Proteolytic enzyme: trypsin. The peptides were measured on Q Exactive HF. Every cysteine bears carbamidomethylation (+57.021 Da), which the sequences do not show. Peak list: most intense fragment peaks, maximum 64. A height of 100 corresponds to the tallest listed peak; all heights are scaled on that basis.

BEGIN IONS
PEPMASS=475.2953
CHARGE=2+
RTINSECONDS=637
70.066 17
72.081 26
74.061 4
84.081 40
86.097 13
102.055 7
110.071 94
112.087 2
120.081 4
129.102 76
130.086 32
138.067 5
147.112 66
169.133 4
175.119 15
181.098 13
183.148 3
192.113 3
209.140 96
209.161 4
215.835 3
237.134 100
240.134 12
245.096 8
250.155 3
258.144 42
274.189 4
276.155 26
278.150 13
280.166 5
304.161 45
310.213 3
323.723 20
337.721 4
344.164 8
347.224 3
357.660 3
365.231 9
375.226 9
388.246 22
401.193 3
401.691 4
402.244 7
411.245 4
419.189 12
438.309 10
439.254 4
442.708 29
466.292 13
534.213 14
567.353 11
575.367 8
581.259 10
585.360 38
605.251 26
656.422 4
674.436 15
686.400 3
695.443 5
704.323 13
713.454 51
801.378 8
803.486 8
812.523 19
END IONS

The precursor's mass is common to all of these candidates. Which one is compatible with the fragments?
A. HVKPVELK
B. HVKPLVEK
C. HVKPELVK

B, which is HVKPLVEK. b and y ions that find a matching peak: 8 for A, 13 for B and 8 for C.

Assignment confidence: 99%
Ions assigned: 70.066 is imm(P); 72.081 is imm(V); 84.081 is imm(K-NH3); 86.097 is imm(L/I); 102.055 is imm(E); 110.071 is imm(H); 129.102 is y1-H2O; 130.086 is y1-NH3; 147.112 is y1; 209.140 is a2; 237.134 is b2; 258.144 is y2-H2O; 276.155 is y2; 310.213 is int. PLV; 337.721 is b6++; 347.224 is b3-H2O; 365.231 is b3; 375.226 is y3; 402.244 is b7++; 438.309 is int. VKPL; 439.254 is int. PLVE; 466.292 is p-H2O++; 567.353 is y5-H2O; 575.367 is b5; 585.360 is y5; 656.422 is b6-H2O; 674.436 is b6; 695.443 is y6-H2O; 713.454 is y6; 803.486 is b7; 812.523 is y7